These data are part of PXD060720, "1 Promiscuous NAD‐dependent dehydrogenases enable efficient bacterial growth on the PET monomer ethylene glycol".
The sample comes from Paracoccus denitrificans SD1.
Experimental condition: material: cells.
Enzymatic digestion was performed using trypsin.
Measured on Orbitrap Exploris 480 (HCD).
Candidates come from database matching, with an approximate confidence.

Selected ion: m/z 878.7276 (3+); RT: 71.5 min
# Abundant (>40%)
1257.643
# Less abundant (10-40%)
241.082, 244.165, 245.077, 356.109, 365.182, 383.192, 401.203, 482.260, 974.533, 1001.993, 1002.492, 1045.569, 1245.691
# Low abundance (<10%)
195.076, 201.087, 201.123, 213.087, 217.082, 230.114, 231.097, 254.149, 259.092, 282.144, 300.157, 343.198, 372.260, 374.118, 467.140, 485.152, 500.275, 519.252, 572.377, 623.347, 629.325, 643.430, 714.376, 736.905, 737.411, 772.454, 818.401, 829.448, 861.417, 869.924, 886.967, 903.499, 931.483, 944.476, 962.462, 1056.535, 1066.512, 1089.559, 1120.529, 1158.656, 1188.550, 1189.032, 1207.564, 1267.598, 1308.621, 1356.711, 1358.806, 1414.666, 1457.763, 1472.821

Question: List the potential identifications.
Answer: EEDEEDDDGQNLSLAAMEASLKPK
How sure: secure

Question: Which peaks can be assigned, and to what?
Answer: {"356.109": "b3-H2O", "244.165": "y2", "1245.691": "y12", "1045.569": "y10", "1002.492": "y19++ isotope", "241.082": "b2-H2O", "974.533": "y9", "1001.993": "y19++", "259.092": "b2", "829.448": "y16++", "1066.512": "y20++", "231.097": "a2", "374.118": "b3", "903.499": "y8", "1158.656": "y11", "485.152": "b4-H2O", "372.260": "y3", "944.476": "y18++", "772.454": "y7", "886.967": "y17++", "1472.821": "y14", "737.411": "y14++ isotope", "1188.550": "y22++", "572.377": "y5", "623.347": "y12++", "736.905": "y14++", "343.198": "internal SLAA"}
Probably mixed in: EAVTVPASAILADASGER (2+), giving b2 201.087, b3 300.157, b4 401.203, y5 519.252, y8 818.401, y9 931.483, y11 1089.559, y13 1257.643, y14 1356.711, y15 1457.763